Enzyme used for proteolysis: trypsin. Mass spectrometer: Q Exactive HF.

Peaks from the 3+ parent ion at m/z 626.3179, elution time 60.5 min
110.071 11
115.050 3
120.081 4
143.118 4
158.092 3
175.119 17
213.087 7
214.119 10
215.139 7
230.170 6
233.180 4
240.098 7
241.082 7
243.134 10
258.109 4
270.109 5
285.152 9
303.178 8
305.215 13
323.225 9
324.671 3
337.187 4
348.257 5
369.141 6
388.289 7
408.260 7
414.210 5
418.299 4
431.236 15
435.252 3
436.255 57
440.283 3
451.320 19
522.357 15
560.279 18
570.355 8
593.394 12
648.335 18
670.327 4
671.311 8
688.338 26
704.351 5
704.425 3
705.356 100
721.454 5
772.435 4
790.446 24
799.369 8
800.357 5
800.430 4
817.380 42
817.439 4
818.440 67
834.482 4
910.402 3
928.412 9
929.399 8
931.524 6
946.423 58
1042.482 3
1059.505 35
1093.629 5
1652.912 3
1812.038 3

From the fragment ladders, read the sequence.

Neutral mass 1875.932 Da (precursor m/z 626.3179, 3+).

y-ion series, C-terminus onward, starting at 19.018 (water plus a proton):
y1 175.119: +156.101 = R
y2 303.178: +128.059 = Q
y3 431.236: +128.058 = Q
y4 560.279: +129.043 = E
y5 688.338: +128.059 = Q
y6 817.380: +129.042 = E
y7 946.423: +129.043 = E
y8 1059.505: +113.082 = L/I
MH+ exceeds the last y ion by 817.43, corresponding to an unassigned stretch

From the N-terminus, the b series, with one proton (1.007) as its origin:
b1 436.255: +435.248 = M with the terminal +304.21
b3 648.335: +212.080 = a gap, perhaps D + P
b4 705.356: +57.021 = G
b5 818.440: +113.084 = L/I
b6 931.524: +113.084 = L/I

Result: [TMTpro]-M[212.080]GLLEEQEQQR, incomplete where a mass is shown. I and L are not distinguished.

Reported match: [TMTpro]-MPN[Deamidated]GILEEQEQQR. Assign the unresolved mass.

Gap 212.080 -> PN[Deamidated] (212.080)
Total: 1875.932 Da calculated, 1875.932 Da from the precursor.

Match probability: 98%
Identified fragments:
  158.092 y1-NH3
  175.119 y1
  213.087 int(PN[Deamidated])
  215.139 int(LE-CO)
  240.098 int(EQ-H2O)
  243.134 int(LE)
  258.109 int(EQ)
  270.109 int(PN[Deamidated]G)
  303.178 y2
  305.215 whole tag
  408.260 a1
  414.210 y3-NH3
  431.236 y3
  436.255 b1
  560.279 y4
  648.335 b3
  670.327 y5-H2O
  671.311 y5-NH3
  688.338 y5
  705.356 b4
  790.446 a5
  799.369 y6-H2O
  800.357 y6-NH3
  800.430 b5-H2O
  817.380 y6
  818.440 b5
  928.412 y7-H2O
  929.399 y7-NH3
  931.524 b6
  946.423 y7
  1042.482 y8-NH3
  1059.505 y8